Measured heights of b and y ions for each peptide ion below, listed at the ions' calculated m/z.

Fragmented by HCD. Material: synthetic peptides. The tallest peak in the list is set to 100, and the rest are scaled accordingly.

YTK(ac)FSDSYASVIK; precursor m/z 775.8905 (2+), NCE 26
147.11	14	y1
260.20	15	y2
265.12	11	b2
359.27	4	y3
435.22	32	b3
446.30	10	y4
517.33	9	y5
582.29	13	b4
643.83	50	y11(2+)
680.40	9	y6
694.36	19	y12(2+)
767.43	30	y7
882.46	18	y8
969.49	92	y9
1116.56	100	y10
1286.66	37	y11
1404.67	3	b12

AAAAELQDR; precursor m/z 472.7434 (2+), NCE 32
143.08	100	b2
175.12	23	y1
214.12	52	b3
266.15	1	y4(2+)
285.16	7	b4
290.15	11	y2
330.67	1	y5(2+)
366.19	4	y6(2+)
401.71	2	y7(2+)
414.20	3	b5
418.20	29	y3
531.29	68	y4
660.33	79	y5
731.37	81	y6
802.41	77	y7
873.44	6	y8

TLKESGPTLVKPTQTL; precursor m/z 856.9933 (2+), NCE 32
132.10	6	y1
215.14	21	b2
233.15	12	y2
343.23	15	b3
361.21	11	y3
462.26	2	y4
472.28	67	b4
559.31	100	y5
616.33	19	b6
626.37	2	b12(2+)
676.89	3	b13(2+)
687.40	84	y6
713.38	14	b7
740.92	17	b14(2+)
749.93	53	y14(2+)
786.47	23	y7
791.45	6	b15(2+)
806.47	4	y15(2+)
814.43	5	b8
899.56	10	y8
927.51	16	b9
1000.60	3	y9
1026.58	28	b10
1097.66	25	y10
1154.68	47	y11
1241.71	35	y12
1370.75	27	y13
1480.84	2	b14
1498.85	7	y14

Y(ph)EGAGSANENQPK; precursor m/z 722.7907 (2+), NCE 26
147.11	2	y1
244.17	42	y2
372.22	6	y3
373.08	47	b2
430.10	51	b3
444.21	1	y8(2+)
472.73	6	y9(2+)
486.27	12	y4
501.14	19	b4
508.24	3	y10(2+)
536.75	44	y11(2+)
558.16	8	b5
601.28	8	y12(2+)
615.31	11	y5
645.19	4	b6
716.23	5	b7
729.35	29	y6
800.39	33	y7
830.27	3	b8
887.42	26	y8
944.44	100	y9
959.31	3	b9
1015.48	17	y10
1072.50	63	y11
1201.42	13	b11

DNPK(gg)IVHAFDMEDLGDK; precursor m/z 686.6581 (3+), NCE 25
147.11	4	y1
230.08	19	b2
319.16	3	y3
432.25	9	y4
495.26	1	b8(2+)
547.27	4	y5
569.27	1	b4
626.31	1	b10(2+)
639.28	10	y11(2+)
676.31	4	y6
682.35	1	b5
688.81	8	y12(2+)
745.35	11	y13(2+)
807.36	8	y7
866.42	10	y14(2+)
914.95	100	y15(2+)
922.38	9	y8
1069.45	9	y9
1140.49	8	y10
1277.55	3	y11
1376.62	1	y12

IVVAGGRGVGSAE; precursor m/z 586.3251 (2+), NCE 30
148.06	13	y1
213.16	100	b2
219.10	12	y2
306.13	1	y3
312.23	25	b3
363.15	4	y4
383.27	5	b4
395.20	1	y9(2+)
430.71	3	y10(2+)
480.25	12	y11(2+)
653.41	2	b7
732.36	7	y8
789.38	49	y9
809.50	7	b9
860.42	64	y10
866.52	2	b10
953.55	4	b11
959.49	91	y11
1024.59	3	b12
1058.56	6	y12

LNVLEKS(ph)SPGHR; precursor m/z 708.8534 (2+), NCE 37
175.12	26	y1
228.13	100	b2
312.18	4	y2
327.20	40	b3
466.25	22	y4
553.28	24	y5
595.29	6	y10(2+)
1090.50	3	y9

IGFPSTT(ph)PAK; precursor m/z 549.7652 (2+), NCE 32
147.11	11	y1
171.11	22	b2
315.20	22	y3
318.18	9	b3
391.18	62	y7(2+)
464.71	13	y8(2+)
493.22	2	y9(2+)
496.22	2	y4
597.26	4	y5
684.30	19	y6
781.35	100	y7
928.42	6	y8
985.44	30	y9

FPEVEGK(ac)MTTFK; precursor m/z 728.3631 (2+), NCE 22
147.11	66	y1
245.13	12	b2
294.18	5	y2
374.17	20	b3
473.24	17	b4
496.28	10	y4
602.28	17	b5
606.30	18	y10(2+)
627.32	16	y5
654.83	100	y11(2+)
854.44	31	y7
960.45	5	b8
983.49	42	y8
1061.50	3	b9
1082.56	30	y9
1211.60	27	y10
1308.65	23	y11

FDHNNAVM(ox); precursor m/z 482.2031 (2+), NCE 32
166.05	100	y1
265.12	10	y2
314.63	2	b5(2+)
350.15	2	b6(2+)
400.16	7	b3
450.20	1	y4
514.20	6	b4
628.25	14	b5
699.28	38	b6
798.35	7	b7